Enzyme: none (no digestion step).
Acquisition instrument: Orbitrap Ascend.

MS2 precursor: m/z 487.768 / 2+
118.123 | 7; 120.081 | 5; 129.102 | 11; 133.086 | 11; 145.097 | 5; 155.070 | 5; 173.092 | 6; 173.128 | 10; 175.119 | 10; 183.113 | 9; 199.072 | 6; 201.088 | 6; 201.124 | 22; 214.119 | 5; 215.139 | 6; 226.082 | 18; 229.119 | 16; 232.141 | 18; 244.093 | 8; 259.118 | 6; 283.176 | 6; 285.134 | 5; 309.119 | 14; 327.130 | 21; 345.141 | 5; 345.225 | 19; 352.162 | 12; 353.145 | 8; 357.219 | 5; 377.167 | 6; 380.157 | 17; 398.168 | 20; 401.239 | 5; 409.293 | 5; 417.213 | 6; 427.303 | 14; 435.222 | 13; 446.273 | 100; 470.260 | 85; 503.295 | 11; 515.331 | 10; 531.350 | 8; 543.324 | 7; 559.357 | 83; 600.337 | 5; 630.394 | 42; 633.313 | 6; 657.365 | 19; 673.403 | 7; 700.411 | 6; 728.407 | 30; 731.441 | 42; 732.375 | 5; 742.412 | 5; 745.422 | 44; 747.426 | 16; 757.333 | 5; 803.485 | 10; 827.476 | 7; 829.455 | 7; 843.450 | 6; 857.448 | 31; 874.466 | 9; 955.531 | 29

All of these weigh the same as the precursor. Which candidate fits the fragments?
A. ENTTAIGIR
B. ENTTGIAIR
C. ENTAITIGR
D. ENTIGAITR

C, which is ENTAITIGR. Per candidate, the matched b and y ions number 6 for A, 5 for B, 9 for C and 5 for D.

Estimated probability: 99%
Identified fragments:
y1+	175.12
b2-H2O+	226.08
y2+	232.14
b2+	244.09
b3-H2O+	327.13
b3+	345.14
y3+	345.23
y7-H2O++	357.22
b4-H2O+	398.17
y4+	446.27
y5+	559.36
y6+	630.39
y7+	731.44
y8-H2O+	827.48